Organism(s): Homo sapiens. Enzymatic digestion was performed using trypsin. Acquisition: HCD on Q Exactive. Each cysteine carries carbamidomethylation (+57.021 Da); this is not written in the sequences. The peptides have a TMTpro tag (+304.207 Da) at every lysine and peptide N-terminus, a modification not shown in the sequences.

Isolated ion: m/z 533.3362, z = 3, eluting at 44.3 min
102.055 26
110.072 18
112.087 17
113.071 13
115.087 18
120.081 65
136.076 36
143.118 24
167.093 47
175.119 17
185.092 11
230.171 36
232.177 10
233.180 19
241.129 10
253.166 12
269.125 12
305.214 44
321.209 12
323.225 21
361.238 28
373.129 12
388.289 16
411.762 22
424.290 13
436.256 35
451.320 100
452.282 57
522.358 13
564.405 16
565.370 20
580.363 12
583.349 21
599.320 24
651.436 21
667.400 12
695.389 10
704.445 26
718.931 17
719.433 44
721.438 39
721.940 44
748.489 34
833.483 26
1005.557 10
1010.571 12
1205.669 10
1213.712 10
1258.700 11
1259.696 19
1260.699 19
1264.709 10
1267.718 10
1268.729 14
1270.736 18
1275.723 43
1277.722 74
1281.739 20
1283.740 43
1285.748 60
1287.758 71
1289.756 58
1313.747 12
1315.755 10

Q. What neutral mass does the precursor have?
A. In daltons, 1596.987, from (m/z − 1.00728) × 3.

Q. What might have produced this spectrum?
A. FIREPSLK [99%]

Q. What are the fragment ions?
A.
451.320	y1
120.081	imm F
452.282	b1
305.214	whole tag
748.489	y4
361.238	b3++
833.483	b4-NH3
102.055	imm E
704.445	b3-NH3
651.436	y3
565.370	b2
112.087	imm R-NH3
564.405	y2
424.290	a1

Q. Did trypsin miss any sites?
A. Yes: after R3 (1 in all).

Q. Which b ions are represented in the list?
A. b1, b2 and b3.